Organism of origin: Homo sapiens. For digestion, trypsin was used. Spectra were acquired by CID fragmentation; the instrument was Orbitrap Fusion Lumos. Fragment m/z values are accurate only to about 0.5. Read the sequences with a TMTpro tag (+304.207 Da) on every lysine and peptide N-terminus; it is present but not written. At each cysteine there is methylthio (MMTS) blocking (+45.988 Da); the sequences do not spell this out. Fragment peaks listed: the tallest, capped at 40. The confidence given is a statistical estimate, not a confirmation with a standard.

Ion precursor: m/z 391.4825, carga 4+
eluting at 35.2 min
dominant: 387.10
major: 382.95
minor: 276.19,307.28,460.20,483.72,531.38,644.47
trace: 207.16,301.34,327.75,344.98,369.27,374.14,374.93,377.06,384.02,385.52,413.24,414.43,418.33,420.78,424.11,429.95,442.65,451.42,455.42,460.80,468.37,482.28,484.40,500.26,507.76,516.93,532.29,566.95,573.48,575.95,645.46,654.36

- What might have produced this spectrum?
  LLIHQGPSHTR [99%]

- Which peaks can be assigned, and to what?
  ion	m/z
y2	276.19
y8^3	307.28
y6^2	327.75
y10^3 or y7-H2O^2	382.95
p-H2O^4	387.10
y3	413.24
b1	418.33
b5^2	455.42
y8^2	460.20
y4-H2O	482.28
b6^2	483.72
y4	500.26
y9^2	516.93
b2	531.38
y10^2	573.48
b8^2	575.95
b3 or b9^2	644.47
y6	654.36

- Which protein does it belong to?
  Ankyrin repeat and SAM domain-containing protein 1A (ANKS1A, Q92625), residues 131 to 141.